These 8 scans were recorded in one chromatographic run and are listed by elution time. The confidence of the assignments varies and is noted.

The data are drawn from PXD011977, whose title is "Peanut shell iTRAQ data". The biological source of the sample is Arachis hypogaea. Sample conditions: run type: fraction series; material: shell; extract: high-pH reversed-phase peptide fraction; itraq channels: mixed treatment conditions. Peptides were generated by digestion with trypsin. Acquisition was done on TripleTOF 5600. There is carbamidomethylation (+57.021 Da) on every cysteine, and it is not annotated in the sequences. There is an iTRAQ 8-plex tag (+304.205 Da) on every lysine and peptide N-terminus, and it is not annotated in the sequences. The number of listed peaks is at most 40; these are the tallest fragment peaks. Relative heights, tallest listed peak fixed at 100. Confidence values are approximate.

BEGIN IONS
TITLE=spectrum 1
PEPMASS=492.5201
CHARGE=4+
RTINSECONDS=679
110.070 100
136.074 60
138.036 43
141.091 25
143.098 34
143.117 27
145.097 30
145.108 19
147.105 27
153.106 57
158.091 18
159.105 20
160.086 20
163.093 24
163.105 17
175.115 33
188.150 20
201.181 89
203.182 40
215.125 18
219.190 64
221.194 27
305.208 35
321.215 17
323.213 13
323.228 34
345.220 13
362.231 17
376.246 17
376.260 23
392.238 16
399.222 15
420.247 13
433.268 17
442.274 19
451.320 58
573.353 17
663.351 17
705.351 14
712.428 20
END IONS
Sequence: no confident match

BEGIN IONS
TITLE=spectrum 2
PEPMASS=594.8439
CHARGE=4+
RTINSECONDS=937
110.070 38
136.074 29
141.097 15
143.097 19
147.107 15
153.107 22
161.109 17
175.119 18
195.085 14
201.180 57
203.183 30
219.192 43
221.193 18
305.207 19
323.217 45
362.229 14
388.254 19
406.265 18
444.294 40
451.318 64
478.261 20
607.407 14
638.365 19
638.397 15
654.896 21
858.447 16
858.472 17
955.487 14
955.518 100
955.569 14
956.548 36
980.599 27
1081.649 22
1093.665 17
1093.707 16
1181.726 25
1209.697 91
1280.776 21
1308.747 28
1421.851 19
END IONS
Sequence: unknown

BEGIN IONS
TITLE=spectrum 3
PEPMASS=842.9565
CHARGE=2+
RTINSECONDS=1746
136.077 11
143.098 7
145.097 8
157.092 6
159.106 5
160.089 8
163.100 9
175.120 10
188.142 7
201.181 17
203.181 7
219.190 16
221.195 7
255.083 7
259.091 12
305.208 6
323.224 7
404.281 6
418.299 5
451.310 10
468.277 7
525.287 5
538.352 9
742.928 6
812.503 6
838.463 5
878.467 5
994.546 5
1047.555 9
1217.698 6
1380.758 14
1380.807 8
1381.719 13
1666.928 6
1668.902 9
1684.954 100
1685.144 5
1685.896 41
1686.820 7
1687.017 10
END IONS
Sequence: no confident match

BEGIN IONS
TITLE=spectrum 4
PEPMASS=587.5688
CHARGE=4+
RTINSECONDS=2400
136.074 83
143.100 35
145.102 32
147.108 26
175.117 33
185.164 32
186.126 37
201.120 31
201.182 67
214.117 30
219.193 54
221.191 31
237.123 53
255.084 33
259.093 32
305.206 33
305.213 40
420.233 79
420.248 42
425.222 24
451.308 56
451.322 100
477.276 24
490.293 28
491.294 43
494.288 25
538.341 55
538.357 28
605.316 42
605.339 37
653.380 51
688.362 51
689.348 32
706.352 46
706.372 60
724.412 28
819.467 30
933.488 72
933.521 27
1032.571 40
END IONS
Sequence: unknown

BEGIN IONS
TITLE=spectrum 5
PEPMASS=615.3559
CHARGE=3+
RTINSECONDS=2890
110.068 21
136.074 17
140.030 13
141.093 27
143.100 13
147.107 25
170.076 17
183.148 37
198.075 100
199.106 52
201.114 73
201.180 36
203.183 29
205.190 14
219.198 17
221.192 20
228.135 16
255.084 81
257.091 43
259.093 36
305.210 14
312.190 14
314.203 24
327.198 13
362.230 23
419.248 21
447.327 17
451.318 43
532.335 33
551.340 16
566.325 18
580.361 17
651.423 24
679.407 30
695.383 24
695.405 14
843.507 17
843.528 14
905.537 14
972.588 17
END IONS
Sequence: unidentified

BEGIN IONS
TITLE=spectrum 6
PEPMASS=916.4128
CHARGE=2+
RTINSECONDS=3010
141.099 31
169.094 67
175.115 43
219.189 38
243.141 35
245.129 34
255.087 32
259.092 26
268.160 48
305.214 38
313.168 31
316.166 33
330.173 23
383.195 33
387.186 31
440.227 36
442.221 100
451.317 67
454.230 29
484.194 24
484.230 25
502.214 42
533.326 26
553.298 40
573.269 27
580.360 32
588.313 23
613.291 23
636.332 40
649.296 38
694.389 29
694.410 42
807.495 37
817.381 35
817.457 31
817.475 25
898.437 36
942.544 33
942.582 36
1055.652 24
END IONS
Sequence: no reliable match

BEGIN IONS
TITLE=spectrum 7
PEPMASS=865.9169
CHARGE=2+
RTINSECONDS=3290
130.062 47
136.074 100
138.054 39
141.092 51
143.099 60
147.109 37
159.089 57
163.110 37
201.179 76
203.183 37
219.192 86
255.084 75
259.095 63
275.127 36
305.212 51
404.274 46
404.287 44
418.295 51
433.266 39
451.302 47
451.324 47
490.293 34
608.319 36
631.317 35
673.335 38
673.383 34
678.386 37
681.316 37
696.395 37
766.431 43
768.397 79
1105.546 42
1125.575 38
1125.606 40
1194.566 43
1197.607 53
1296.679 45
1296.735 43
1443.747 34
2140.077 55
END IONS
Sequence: no peptide assigned

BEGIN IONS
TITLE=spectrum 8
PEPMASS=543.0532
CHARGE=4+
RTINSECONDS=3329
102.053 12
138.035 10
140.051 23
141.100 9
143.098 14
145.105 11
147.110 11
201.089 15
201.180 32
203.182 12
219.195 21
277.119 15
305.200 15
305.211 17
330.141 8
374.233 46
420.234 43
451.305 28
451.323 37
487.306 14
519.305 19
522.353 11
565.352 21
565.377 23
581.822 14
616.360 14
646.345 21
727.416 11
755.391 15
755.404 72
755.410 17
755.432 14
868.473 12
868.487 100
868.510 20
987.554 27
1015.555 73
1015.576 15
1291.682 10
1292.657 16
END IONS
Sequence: unknown